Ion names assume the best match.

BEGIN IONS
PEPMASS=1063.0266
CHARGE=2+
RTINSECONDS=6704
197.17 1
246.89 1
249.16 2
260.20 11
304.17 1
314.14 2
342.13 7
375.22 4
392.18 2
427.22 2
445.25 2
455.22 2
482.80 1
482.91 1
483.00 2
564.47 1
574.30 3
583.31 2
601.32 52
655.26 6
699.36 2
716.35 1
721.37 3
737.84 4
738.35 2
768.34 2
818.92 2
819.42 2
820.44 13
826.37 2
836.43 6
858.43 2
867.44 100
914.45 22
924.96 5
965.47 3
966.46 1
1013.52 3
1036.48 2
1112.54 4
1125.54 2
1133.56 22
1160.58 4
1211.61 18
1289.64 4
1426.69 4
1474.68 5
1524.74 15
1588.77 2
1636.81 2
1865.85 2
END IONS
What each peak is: [(867.44, "y15^2+"), (601.32, "y5"), (914.45, "y8"), (1211.61, "b10"), (1524.74, "b13"), (260.20, "y2"), (342.13, "internal DPE"), (655.26, "internal PTDPED"), (836.43, "b7"), (924.96, "y16^2+"), (1426.69, "y12"), (1160.58, "y10"), (1112.54, "b9"), (1289.64, "y11"), (375.22, "y3"), (721.37, "internal PPLHEF"), (1013.52, "y9"), (965.47, "b8"), (392.18, "b3"), (819.42, "y14^2+ isotope"), (445.25, "internal PPLH"), (858.43, "y15-H2O^2+"), (249.16, "a2"), (1865.85, "b16"), (818.92, "y14^2+"), (699.36, "b6"), (314.14, "internal PTD"), (583.31, "y5-H2O"), (1636.81, "y14"), (716.35, "y6")]
Sequence: YLDPPLHEFVPTDPEDIK, probability 0.99
Modified residues: none | Formula: C99H145N21O31 | Monoisotopic mass: 2124.0415 Da | Mass error: -1.4 ppm | Intensity explained: 81% | Cleavages seen: 12 of 17 | Precursor neutral mass: 2124.039 Da | Order taken from the database: Y1-L2, P5-L6, P11-T12, P14-E15, I17-K18

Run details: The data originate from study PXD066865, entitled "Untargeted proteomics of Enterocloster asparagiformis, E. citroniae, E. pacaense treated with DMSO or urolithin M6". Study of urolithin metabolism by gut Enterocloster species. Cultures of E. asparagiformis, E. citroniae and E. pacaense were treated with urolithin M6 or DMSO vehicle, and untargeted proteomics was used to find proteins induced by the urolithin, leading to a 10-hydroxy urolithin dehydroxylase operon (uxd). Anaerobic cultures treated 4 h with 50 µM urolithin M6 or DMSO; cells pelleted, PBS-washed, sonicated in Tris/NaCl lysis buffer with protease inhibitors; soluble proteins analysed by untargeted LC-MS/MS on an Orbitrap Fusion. Conditions of this sample: material: cell lysate; treatment: vehicle (DMSO); time: 4 h. The proteins were cleaved with trypsin. Instrument = Orbitrap Fusion.